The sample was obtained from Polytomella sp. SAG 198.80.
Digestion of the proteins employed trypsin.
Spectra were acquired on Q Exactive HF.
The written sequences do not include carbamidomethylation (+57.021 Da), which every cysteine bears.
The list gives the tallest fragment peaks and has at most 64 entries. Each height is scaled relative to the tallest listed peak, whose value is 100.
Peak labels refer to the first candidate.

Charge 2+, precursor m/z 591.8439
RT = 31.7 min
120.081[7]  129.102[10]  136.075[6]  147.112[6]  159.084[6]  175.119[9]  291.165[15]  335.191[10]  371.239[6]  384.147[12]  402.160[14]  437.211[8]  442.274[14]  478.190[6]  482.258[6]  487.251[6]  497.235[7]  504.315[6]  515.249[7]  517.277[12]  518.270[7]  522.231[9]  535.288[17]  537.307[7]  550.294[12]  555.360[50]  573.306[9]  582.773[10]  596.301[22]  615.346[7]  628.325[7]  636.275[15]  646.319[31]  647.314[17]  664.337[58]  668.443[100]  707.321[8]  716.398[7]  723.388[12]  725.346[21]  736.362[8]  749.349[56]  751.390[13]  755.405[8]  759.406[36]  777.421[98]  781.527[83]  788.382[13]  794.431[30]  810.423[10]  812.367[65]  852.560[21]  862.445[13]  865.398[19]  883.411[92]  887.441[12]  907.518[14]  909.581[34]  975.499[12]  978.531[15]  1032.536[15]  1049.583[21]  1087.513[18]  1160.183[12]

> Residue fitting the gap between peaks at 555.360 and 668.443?
Between the peaks lies a gap of 113.083, matching leucine or isoleucine (L/I), for which the residue mass is 113.084.

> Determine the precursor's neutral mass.
Take the m/z, subtract 1.00728, multiply what remains by 2, and you get 1181.673 Da.

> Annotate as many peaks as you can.
175.119 is y1 +R | 371.239 is y3 +PV | 442.274 is y4 +A | 555.360 is y5 +I | 668.443 is y6 +I | 781.527 is y7 +I | 852.560 is y8 +A | 909.581 is y9 +G | 402.160 is b5 | 515.249 is b6 +I | 628.325 is b7 +I | 384.147 is b5-H2O | 497.235 is b6-H2O | 794.431 is b9-H2O | 487.251 is a6

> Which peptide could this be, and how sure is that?
N[+0.9840]GTGAIIIAPVR 98%

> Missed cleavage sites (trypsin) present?
No, none.

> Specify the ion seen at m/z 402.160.
The m/z 402.160 peak is b5, meaning the first 5 residues (NGTGA), charge 1+.

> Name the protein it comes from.
ATP-dependent RNA helicase (PPAR00522_LOCUS13054, A0A7S0V161, Polytomella parva), residues 178 to 189.

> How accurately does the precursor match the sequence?
Theoretical m/z = 591.8457, thus error = -3.0 ppm.